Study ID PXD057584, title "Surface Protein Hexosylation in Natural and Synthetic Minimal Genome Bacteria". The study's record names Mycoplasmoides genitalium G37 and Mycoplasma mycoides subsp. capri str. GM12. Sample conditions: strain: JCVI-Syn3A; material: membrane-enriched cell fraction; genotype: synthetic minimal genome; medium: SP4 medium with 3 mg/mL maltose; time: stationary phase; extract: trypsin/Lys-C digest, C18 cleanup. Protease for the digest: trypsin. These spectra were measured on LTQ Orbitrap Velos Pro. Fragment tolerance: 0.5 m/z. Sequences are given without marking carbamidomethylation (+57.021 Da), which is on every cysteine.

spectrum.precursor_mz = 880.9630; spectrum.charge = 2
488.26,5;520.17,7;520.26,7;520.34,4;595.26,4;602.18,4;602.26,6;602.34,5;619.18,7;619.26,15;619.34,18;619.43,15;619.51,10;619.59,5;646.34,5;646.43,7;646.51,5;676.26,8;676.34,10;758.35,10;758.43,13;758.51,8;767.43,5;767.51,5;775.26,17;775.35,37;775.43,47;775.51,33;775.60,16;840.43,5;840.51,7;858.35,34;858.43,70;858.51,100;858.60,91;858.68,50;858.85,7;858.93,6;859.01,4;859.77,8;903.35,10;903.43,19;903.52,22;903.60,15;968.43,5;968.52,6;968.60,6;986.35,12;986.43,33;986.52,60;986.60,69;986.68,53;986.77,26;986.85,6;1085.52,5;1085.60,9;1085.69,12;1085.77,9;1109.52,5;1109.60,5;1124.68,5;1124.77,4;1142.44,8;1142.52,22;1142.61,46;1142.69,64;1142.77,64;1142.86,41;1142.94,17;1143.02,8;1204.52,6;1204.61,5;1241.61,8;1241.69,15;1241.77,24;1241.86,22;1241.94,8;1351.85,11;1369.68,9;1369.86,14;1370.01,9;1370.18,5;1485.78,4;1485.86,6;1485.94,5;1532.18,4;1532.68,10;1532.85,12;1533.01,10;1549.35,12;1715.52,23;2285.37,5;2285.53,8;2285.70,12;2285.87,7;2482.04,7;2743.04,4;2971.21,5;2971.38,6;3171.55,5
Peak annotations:
mz,ion
488.26,y4
646.43,y6
858.51,y8
986.60,y9
1085.69,y10
1142.77,y11
1241.77,y12
1369.86,y13
1532.85,y14
520.26,b4
619.34,b5
676.34,b6
775.43,b7
903.52,b8
1485.86,b14
840.51,y8-H2O
968.52,y9-H2O
1124.68,y11-H2O
1351.85,y13-H2O
602.26,b5-NH3
758.43,b7-NH3
Match: DLYQVGVQPDGTVITR
Assignment confidence: very strong, 99%
Alternative assignments: none close
Theoretical neutral mass: 1759.9105 Da | Matched intensity: 28% | Bonds covered: 10 of 15 | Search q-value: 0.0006 | Neutral mass: 1759.911 Da | Termini: one end was not made by the enzyme | Residues the ladder does not order: D1-L2, P9-D10, G11-T12, V13-I14, T15-R16